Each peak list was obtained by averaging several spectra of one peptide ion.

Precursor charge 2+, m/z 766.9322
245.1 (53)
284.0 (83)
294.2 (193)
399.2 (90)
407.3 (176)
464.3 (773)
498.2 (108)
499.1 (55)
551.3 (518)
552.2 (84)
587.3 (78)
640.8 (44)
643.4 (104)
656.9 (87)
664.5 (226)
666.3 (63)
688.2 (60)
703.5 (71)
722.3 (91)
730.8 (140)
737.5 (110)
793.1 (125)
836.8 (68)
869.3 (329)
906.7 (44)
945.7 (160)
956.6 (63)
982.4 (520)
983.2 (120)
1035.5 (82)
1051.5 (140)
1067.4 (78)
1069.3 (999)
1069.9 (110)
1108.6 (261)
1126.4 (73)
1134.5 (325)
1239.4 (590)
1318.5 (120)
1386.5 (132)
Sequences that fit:
1. DVAIVEELISGIFK, 99%
Formula: C71H117N15O22
Backbone bonds with an ion: 9 of 13
From protein: Mitochondrial translation factor sls1 (sls1, Q9UT03)
Taxon: Schizosaccharomyces pombe
Residues whose order the peaks leave open: D1-V2, A3-I4, E6-L8
Peak identities:
ion	m/z
y2 +FK	294.2
y3 +I	407.3
y4 +G	464.3
y5 +S	551.3
y6 +I	664.5
y9 +EEL	1035.5
y10 +V	1134.5
y12 +AI	1318.5
b4	399.2
b5 +V	498.2
b8 +EEL	869.3
b9 +I	982.4
b10 +S	1069.3
b11 +G	1126.4
b12 +I	1239.4
b13 +F	1386.5
b10-H2O	1051.5
b11-H2O	1108.6
y5 iso1	552.2

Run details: Source species: Schizosaccharomyces pombe. Fragmentation method: CID. Fragments were measured at unit resolution, so match them within 0.5 m/z.